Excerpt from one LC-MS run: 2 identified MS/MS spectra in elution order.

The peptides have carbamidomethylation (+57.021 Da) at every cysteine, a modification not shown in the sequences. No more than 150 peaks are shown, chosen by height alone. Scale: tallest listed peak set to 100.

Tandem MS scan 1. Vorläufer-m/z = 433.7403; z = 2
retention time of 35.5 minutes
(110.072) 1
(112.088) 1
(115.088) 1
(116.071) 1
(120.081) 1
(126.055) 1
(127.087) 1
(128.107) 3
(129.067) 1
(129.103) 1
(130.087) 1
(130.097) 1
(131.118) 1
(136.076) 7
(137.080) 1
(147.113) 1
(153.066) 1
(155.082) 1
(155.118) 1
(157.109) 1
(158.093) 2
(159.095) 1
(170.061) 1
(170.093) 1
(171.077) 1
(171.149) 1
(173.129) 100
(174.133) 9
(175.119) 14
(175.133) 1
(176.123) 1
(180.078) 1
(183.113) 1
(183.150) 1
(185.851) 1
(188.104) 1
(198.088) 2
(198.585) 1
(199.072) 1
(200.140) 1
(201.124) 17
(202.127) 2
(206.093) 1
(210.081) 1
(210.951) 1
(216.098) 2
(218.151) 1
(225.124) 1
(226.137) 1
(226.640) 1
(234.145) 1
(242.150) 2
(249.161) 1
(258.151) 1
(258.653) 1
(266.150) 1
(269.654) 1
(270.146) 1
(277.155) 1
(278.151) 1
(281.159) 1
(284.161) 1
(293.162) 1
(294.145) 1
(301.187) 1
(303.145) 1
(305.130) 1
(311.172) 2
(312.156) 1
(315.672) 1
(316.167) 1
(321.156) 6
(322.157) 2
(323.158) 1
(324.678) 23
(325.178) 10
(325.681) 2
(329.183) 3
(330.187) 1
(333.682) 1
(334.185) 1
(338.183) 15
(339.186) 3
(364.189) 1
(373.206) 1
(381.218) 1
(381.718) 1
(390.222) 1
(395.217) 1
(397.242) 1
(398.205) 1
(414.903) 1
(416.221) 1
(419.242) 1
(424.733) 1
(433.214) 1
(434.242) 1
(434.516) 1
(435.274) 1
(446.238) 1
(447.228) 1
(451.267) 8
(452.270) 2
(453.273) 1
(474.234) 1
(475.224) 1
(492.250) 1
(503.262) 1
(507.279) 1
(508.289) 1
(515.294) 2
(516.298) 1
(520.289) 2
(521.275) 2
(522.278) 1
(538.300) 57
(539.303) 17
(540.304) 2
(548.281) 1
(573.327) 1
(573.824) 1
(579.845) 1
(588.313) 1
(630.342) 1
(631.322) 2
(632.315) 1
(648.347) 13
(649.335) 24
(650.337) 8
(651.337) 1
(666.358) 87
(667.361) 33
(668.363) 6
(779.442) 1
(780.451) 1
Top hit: SLQSLYR
Match confidence: confident
Explained peaks: 112.088 [imm. R-17], 136.076 [imm. Y], 137.080 [imm. Y isotope], 157.109 [y1-18], 158.093 [y1-17], 159.095 [y1-17 isotope], 173.129 [a2], 174.133 [a2 isotope], 175.119 [y1], 176.123 [y1 isotope], 183.113 [b2-18], 188.104 [internal-QS-28], 198.088 [internal-QS-18], 201.124 [b2], 202.127 [b2 isotope], 216.098 [internal-QS], 242.150 [internal-LQ], 249.161 [internal-LY-28], 269.654 [y4^2+], 277.155 [internal-LY], 301.187 [a3], 311.172 [b3-18], 312.156 [b3-17], 321.156 [y2-17], 322.157 [y2-17 isotope], 323.158 [y2-17 2nd isotope], 324.678 [y5-18^2+], 325.178 [y5-18^2+ isotope], 325.681 [y5-18^2+ 2nd isotope], 329.183 [b3], 330.187 [b3 isotope], 333.682 [y5^2+], 334.185 [y5^2+ isotope], 338.183 [y2], 339.186 [y2 isotope], 364.189 [internal-SLY], 381.218 [y6-18^2+], 381.718 [y6-18^2+ isotope], 390.222 [y6^2+], 398.205 [b4-18], 424.733 [precursor-18^2+], 451.267 [y3], 452.270 [y3 isotope], 453.273 [y3 2nd isotope], 492.250 [internal-QSLY], 520.289 [y4-18], 521.275 [y4-17], 522.278 [y4-17 isotope], 538.300 [y4], 539.303 [y4 isotope], 540.304 [y4 2nd isotope], 648.347 [y5-18], 649.335 [y5-17], 650.337 [y5-17 isotope], 651.337 [y5-17 2nd isotope], 666.358 [y5], 667.361 [y5 isotope], 668.363 [y5 2nd isotope], 779.442 [y6], 780.451 [y6 isotope]

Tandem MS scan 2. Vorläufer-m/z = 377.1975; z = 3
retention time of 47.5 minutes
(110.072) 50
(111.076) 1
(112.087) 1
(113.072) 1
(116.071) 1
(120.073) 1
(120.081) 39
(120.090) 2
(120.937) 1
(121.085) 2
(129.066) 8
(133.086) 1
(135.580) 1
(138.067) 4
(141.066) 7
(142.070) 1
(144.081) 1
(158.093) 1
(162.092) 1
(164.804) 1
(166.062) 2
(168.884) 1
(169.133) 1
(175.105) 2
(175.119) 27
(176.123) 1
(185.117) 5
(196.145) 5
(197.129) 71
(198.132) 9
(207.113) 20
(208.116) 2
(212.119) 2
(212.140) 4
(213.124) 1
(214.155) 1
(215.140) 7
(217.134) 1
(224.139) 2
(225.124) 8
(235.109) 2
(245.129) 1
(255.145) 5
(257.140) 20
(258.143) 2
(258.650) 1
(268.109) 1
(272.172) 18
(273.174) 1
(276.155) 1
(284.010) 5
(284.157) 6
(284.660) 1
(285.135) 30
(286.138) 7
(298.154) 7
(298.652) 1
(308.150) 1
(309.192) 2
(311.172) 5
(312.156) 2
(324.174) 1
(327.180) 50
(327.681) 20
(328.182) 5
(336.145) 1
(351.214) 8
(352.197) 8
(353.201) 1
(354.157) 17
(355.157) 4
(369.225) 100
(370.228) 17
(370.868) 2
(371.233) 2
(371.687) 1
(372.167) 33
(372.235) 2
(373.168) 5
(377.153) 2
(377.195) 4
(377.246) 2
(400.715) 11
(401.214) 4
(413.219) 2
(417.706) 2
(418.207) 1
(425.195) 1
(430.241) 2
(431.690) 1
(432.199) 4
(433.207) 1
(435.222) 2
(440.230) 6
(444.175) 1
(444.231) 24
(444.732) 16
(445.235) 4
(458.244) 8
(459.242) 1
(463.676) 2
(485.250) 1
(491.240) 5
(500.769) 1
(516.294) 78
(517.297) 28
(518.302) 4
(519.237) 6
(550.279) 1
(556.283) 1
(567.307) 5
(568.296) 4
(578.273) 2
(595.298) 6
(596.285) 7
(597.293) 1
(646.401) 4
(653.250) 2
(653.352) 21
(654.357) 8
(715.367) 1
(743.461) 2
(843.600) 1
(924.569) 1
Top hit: QLSFHFPPR selected as M+1
Match confidence: fairly confident
Runners-up: Q[+0.9840]LSFHFPPR [doubtful]
Explained peaks (top candidate): 110.072 [imm. H], 111.076 [imm. H isotope], 112.087 [imm. R-17], 120.081 [imm. F], 121.085 [imm. F isotope], 158.093 [y1-17], 175.119 [y1], 176.123 [y1 isotope], 185.117 [y3^2+], 207.113 [internal-SF-28], 208.116 [internal-SF-28 isotope], 214.155 [a2], 217.134 [internal-FP-28], 224.139 [b2-18], 225.124 [b2-17], 235.109 [internal-SF], 245.129 [internal-FP], 255.145 [y2-17], 257.140 [internal-FH-28], 258.143 [internal-FH-28 isotope], 258.650 [y4^2+], 272.172 [y2], 273.174 [y2 isotope], 285.135 [internal-FH], 286.138 [internal-FH isotope], 298.154 [b5-18^2+], 311.172 [b3-18], 312.156 [b3-17], 327.180 [y5^2+], 327.681 [y5^2+ isotope], 328.182 [y5^2+ 2nd isotope], 351.214 [y3-18], 352.197 [y3-17], 353.201 [y3-17 isotope], 354.157 [internal-SFH-18], 355.157 [internal-SFH-18 isotope], 369.225 [y3], 370.228 [y3 isotope], 370.868 [precursor-18^3+], 371.233 [y3 2nd isotope], 371.687 [b6-18^2+], 372.167 [internal-SFH], 373.168 [internal-SFH isotope], 400.715 [y6^2+], 401.214 [y6^2+ isotope], 435.222 [y7-18^2+], 444.231 [y7^2+], 444.732 [y7^2+ isotope], 445.235 [y7^2+ 2nd isotope], 458.244 [b4-18], 485.250 [internal-LSFH], 500.769 [y8^2+], 516.294 [y4], 517.297 [y4 isotope], 518.302 [y4 2nd isotope], 519.237 [internal-SFHF], 595.298 [b5-18], 596.285 [b5-17], 597.293 [b5-17 isotope], 653.352 [y5], 654.357 [y5 isotope]

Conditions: The sample originates from Homo sapiens. Proteins were subjected to digestion with trypsin. The peptide ions were fragmented by HCD.